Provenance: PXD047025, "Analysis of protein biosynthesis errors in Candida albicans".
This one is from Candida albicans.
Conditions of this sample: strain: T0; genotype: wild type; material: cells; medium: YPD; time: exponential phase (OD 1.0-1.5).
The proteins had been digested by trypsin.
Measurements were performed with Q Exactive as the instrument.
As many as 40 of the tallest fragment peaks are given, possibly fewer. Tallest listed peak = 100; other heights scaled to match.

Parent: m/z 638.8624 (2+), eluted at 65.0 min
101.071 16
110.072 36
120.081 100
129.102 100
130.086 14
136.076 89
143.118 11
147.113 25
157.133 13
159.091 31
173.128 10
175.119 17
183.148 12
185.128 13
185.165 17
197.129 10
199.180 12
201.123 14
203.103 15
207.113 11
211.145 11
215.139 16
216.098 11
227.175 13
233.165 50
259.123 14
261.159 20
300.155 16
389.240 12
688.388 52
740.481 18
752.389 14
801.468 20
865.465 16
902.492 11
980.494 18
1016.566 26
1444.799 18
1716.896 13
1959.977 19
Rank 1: IFNTIGEILEK (secure)
PTMs: none | Calculated monoisotopic mass: 1275.7075 Da | Precursor error: +2.2 ppm | Cleavages seen: 5 of 10 | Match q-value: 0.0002 | Taxon: Candida albicans | Observed mass: 1275.710 Da | Stretches of unproven order: I1-F2, N3-T4, G6-I8, L9-E10
Peak annotations: {"147.11": "y1", "389.24": "y3", "688.39": "y6", "801.47": "y7", "1016.57": "y9", "261.16": "b2", "129.10": "y1-H2O", "130.09": "y1-NH3", "233.17": "a2", "300.16": "internal IGE", "120.08": "immonium F"}